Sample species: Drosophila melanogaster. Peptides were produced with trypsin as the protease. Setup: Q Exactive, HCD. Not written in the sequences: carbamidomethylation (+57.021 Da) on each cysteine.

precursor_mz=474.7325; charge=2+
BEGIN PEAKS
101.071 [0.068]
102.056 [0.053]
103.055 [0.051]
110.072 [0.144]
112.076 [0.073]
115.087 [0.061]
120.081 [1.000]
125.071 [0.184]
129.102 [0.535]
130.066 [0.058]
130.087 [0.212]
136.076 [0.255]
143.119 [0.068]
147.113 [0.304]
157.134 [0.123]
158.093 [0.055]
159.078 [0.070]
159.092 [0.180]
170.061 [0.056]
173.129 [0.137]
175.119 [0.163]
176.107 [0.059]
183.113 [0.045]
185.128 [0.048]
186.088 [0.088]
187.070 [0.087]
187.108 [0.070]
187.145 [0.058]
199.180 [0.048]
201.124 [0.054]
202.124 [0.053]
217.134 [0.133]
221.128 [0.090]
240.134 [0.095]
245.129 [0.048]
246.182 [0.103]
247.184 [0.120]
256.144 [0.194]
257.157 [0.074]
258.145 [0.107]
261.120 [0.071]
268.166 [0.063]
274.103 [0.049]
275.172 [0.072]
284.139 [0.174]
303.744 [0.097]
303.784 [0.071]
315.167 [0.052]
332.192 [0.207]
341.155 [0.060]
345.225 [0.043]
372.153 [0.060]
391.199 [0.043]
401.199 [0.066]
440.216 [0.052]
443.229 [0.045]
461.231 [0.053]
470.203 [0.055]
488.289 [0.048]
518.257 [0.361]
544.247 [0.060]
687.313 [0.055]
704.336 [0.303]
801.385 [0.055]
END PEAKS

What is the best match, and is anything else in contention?
FPWGEGQK
Assignment confidence: 0.99

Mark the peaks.
  101.07 imm. Q
  102.06 imm. E
  120.08 imm. F
  129.10 y1-H2O
  130.09 y1-NH3
  147.11 y1
  158.09 int. GQ-CO
  159.08 int. GE-CO
  159.09 imm. W
  186.09 int. GQ
  187.07 int. GE
  217.13 a2
  245.13 b2
  256.14 int. PW-CO
  258.15 y2-NH3
  275.17 y2
  284.14 int. PW
  315.17 y3-NH3
  332.19 y3
  372.15 int. GEGQ
  401.20 y7 2+
  443.23 y4-H2O
  461.23 y4
  470.20 int. PWGE
  518.26 y5
  687.31 y6-NH3
  704.34 y6
  801.39 y7

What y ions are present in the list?
y1, y2, y3, y4, y5, y6 and y7.

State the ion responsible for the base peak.
The ion at m/z 120.081 is imm. F, corresponding to the immonium ion of phenylalanine.

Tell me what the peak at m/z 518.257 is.
m/z 518.257 corresponds to y5, i.e. the last 5 residues (GEGQK), charge 1+.